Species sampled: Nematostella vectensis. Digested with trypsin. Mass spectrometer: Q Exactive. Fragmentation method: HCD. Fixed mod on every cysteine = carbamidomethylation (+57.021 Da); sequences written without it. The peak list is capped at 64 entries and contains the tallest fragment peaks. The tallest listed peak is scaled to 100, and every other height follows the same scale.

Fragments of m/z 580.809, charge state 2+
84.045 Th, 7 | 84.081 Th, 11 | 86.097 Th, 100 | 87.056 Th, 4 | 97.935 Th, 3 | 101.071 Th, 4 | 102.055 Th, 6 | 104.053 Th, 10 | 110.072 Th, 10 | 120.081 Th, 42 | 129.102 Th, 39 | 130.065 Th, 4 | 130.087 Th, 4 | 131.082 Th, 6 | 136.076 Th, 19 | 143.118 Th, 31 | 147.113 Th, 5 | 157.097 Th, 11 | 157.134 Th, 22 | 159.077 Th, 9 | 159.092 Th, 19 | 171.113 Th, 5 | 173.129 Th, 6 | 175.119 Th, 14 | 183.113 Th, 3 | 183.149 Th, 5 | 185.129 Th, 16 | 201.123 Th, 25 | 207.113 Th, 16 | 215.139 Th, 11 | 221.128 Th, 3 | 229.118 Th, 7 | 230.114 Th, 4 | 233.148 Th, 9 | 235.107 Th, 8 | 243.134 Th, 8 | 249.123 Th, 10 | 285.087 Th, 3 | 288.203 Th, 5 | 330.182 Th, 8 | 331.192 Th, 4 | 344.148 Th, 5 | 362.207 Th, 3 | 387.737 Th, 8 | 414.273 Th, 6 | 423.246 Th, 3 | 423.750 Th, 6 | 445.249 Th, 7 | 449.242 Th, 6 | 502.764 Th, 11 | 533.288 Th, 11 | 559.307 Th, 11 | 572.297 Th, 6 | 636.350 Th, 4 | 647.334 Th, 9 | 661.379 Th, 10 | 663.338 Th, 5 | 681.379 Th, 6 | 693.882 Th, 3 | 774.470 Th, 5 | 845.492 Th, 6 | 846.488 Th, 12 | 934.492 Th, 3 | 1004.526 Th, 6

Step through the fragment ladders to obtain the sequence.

From precursor m/z 580.809 and charge 2+, the neutral mass comes to 1159.603 Da.

y ions in order from the C-terminus, measured from water plus a proton (19.018):
y1 175.119: +156.101 = R
y2 288.203: +113.084 = L/I
y4 533.288: +245.085 = tentatively M + N, order unknown
y5 661.379: +128.091 = K
y6 774.470: +113.091 = L/I
y8 1004.526: +230.056 = maybe D + D
Remaining mass between the last y ion and MH+: 156.08 = tentatively R, or G + V, order unknown

These steps get as far as [156.08][230.056]LK[245.085]LR, leaving the gaps open. L stands for leucine or isoleucine, which have the same mass.

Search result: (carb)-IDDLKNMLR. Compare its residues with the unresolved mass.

156.08 Da is (carb)-I, whose residues add up to 156.090.
230.056 Da is DD, whose residues add up to 230.054.
245.085 Da is NM, whose residues add up to 245.083.
Total: 1159.602 Da calculated, 1159.603 Da from the precursor.

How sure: fairly high, 85%
Interpreted peaks:
84.081 imm K-NH3
86.097 imm L/I
87.056 imm N
104.053 imm M
129.102 a1
157.097 b1
175.119 y1
288.203 y2
331.192 y5^2+
344.148 DDL internal
387.737 y6^2+
445.249 y7^2+
502.764 y8^2+
533.288 y4
572.297 precursor-NH3^2+
661.379 y5
774.470 y6
1004.526 y8